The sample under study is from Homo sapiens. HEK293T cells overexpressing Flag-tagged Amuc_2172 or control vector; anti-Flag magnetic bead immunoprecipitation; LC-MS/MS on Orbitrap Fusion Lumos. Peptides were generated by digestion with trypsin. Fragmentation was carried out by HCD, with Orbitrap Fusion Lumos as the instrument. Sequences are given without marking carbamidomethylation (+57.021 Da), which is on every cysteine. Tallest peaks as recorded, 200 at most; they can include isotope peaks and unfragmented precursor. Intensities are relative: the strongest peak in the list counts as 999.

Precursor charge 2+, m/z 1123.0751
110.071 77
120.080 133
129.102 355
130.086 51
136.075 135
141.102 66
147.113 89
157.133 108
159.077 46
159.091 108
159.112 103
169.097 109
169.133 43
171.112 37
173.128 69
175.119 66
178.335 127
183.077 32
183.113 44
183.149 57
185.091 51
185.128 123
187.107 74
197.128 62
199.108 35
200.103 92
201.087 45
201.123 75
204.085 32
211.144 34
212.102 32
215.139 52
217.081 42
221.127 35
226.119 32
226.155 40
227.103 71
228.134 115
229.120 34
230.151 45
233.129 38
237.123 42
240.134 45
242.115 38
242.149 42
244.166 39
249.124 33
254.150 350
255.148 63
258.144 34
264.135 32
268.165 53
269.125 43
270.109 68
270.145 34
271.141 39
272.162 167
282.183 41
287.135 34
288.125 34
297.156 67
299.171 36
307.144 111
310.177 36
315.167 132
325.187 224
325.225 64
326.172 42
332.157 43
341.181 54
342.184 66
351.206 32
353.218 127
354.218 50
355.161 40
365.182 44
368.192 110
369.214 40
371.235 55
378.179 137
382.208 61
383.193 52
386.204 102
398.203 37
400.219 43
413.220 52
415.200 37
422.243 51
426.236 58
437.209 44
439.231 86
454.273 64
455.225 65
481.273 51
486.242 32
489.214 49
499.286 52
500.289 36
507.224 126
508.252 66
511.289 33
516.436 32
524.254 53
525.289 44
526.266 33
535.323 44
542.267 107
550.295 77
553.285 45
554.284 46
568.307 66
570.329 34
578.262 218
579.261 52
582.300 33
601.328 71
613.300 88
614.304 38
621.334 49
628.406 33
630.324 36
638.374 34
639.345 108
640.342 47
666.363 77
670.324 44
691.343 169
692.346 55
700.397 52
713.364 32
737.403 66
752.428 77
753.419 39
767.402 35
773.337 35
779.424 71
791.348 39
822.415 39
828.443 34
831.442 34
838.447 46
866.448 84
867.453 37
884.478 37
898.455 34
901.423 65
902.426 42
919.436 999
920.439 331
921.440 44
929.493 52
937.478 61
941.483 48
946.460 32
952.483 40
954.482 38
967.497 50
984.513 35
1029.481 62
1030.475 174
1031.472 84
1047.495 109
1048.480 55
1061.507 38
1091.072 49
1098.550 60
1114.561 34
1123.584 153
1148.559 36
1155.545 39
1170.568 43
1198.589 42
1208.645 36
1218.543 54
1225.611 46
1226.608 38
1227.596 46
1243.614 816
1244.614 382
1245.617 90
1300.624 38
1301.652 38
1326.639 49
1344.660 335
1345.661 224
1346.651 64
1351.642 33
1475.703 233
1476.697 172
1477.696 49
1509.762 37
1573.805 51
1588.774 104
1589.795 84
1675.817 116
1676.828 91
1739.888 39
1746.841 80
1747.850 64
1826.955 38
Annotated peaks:
147.113 y1 +K
307.144 y2 +C
378.179 y3 +A
507.224 y4 +E
578.262 y5 +A
691.343 y6 +L
919.436 y8 +PM
1047.495 y9 +Q
1243.614 y11 +PV
1344.660 y12 +T
1475.703 y13 +M
1588.774 y14 +L
1675.817 y15 +S
1746.841 y16 +A
185.128 b2 +AL
272.162 b3 +S
499.286 b5 +VQ
570.329 b6 +A
129.102 y1-18
130.086 y1-17
489.214 y4-18
901.423 y8-18
1029.481 y9-18
1030.475 y9-17
1225.611 y11-18
613.300 y11-18^2+
1326.639 y12-18
254.150 b3-18
353.218 b4-18
481.273 b5-18
639.345 b7-18
752.428 b8-18
753.419 b8-17
984.513 b10-18
157.133 a2
244.166 a3
1114.561 precursor-17^2+
159.077 int. AS
159.112 int. SV-28
169.097 int. SV-18
169.133 int. PV-28
171.112 int. TP-28
173.128 int. LS-28
183.077 int. AE-18
183.113 int. LS-18
187.107 int. SV
197.128 int. PV
199.108 int. TP
200.103 int. QA
201.087 int. AE
201.123 int. LS
226.119 int. QP
228.134 int. VQ
269.125 int. QAS-18
287.135 int. QAS
297.156 int. SVQ-18
299.171 int. VQA
315.167 int. SVQ
325.187 int. PVQ
342.184 int. PML
386.204 int. SVQA
400.219 int. QASL
413.220 int. PMLA
426.236 int. TPVQ
542.267 int. PMLAE
666.363 int. PVQPML
354.218 b4-18 iso1
500.289 b5 iso1
579.261 y5 iso1
692.346 y6 iso1
902.426 y8-18 iso1
920.439 y8 iso1
921.440 y8 iso2
1031.472 y9-17 iso1
1226.608 y11-18 iso1
1244.614 y11 iso1
1245.617 y11 iso2
1345.661 y12 iso1
1476.697 y13 iso1
1477.696 y13 iso2
1676.828 y15 iso1
1747.850 y16 iso1
Candidate peptides:
- ALSVQASLMTPVQPMLAEACK, 99%
Calculated monoisotopic mass: 2244.1316 Da; Precursor error: +1.8 ppm; Source protein: DNA ligase 3 (LIG3, P49916); Residues: 470-490; Protein's organism: Homo sapiens